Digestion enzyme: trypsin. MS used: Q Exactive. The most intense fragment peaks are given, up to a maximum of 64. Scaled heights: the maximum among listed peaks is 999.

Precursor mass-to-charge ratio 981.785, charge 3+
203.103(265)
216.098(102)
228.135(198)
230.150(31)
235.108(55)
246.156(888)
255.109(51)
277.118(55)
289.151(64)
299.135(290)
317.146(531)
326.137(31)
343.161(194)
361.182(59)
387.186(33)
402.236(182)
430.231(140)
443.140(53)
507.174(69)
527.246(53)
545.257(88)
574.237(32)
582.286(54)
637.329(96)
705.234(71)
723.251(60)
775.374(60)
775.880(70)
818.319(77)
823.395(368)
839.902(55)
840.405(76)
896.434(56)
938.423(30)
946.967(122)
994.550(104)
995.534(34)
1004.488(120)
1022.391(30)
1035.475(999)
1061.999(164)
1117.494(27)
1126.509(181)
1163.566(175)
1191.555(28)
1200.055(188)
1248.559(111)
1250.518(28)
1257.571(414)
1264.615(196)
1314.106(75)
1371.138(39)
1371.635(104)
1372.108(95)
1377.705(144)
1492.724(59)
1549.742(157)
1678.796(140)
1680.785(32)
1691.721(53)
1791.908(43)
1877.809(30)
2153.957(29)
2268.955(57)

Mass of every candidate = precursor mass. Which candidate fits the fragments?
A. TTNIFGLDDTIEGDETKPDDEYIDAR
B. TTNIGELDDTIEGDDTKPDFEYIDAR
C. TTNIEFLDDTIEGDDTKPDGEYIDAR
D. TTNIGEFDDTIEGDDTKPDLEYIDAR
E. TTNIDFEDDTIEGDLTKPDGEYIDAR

Candidate E.

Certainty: 99%
Assigned peaks: b2 at 203.103; internal-TN at 216.098; internal-NI at 228.135; internal-TK at 230.150; y2 at 246.156; internal-FE at 277.118; a3 at 289.151; b3-H2O at 299.135; b3 at 317.146; internal-NID at 343.161; y3 at 361.182; internal-GDLT at 387.186; a4 at 402.236; b4 at 430.231; internal-DFED at 507.174; b5-H2O at 527.246; b5 at 545.257; y10^2 at 582.286; y5 at 637.329; y14^2 at 775.374; y14^2 M+1 at 775.880; y7 at 823.395; y15^2 at 839.902; y15^2 M+1 at 840.405; y16^2 at 896.434; y8 at 938.423; y17^2 at 946.967; y18^2 at 1004.488; y9 at 1035.475; y19^2 at 1061.999; y20-H2O^2 at 1117.494; y20^2 at 1126.509; y10 at 1163.566; y21-NH3^2 at 1191.555; y21^2 at 1200.055; y22-H2O^2 at 1248.559; y22^2 at 1257.571; y11 at 1264.615; y23^2 at 1314.106; y24^2 at 1371.138; y24^2 M+1 at 1371.635; y12 at 1377.705; y13 at 1492.724; y14 at 1549.742; y15 at 1678.796; y16 at 1791.908